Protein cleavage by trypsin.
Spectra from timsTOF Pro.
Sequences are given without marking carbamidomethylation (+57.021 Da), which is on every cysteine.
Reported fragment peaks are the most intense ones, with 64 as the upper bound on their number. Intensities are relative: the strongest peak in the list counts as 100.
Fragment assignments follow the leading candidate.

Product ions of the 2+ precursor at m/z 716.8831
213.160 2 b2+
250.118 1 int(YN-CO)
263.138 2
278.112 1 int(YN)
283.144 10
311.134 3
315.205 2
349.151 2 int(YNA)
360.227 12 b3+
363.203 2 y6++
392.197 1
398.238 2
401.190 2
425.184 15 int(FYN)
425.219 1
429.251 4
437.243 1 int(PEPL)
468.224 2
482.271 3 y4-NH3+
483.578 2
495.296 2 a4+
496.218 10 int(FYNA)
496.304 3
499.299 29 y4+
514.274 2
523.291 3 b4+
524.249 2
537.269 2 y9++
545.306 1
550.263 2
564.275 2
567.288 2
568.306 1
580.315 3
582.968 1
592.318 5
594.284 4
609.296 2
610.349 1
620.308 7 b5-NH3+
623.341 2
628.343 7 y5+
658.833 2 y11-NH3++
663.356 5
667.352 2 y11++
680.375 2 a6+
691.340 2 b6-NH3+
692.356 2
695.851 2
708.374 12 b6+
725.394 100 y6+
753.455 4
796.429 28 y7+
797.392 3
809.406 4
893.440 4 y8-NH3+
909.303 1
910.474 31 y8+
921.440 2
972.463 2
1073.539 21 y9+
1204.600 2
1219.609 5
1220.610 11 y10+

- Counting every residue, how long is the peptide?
  A total of 12 residues.

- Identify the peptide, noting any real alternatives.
  VLFYNAPEPLNR
Chance of being right: 0.99
Other possibilities: n/a

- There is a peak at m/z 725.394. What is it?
  m/z 725.394 is identified as y6+, representing the last 6 residues (PEPLNR), charge 1+.

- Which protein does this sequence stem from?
  SapC surface layer protein (CCNA_00215, A0A0H3C4Q7), residues 14 to 25.

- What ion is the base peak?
  Identity of m/z 725.394: y6+ - the last 6 residues (PEPLNR), charge 1+.

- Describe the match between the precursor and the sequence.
  With a calculated m/z of 716.8828, the error comes to +0.4 ppm.